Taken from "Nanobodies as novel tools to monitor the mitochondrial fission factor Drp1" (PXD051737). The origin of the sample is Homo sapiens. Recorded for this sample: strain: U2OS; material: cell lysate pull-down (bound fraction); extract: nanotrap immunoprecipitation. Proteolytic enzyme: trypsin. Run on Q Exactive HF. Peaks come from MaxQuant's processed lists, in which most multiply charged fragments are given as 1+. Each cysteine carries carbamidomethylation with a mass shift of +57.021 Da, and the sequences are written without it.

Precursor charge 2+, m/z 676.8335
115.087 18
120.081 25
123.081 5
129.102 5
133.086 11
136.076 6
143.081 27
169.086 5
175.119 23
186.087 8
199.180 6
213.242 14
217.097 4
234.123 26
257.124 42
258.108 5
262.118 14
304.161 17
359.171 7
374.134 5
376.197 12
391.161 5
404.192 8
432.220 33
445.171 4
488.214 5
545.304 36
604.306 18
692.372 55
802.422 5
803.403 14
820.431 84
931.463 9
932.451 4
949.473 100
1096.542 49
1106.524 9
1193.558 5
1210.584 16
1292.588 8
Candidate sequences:
1) AANFEQFLQER - 0.99
Calculated monoisotopic mass: 1351.6521 Da
Bonds covered: 9 of 10
Protein: Large ribosomal subunit protein eL22 (RPL22, P35268)
Location: 36-46
Measured neutral mass: 1351.652 Da
Peptide ends: one end was not made by the enzyme
Residues whose order the peaks leave open: none
Annotation: 175.12 -> y1, 304.16 -> y2, 432.22 -> y3, 545.30 -> y4, 692.37 -> y5, 820.43 -> y6, 949.47 -> y7, 1096.54 -> y8, 1210.58 -> y9, 143.08 -> b2, 257.12 -> b3, 404.19 -> b4, 802.42 -> y6-H2O, 803.40 -> y6-NH3, 931.46 -> y7-H2O, 932.45 -> y7-NH3, 1193.56 -> y9-NH3, 115.09 -> a2, 376.20 -> a4, 186.09 -> internal-AN, 234.12 -> internal-NF-CO, 258.11 -> internal-EQ, 262.12 -> internal-NF, 391.16 -> internal-NFE, 120.08 -> imm(F)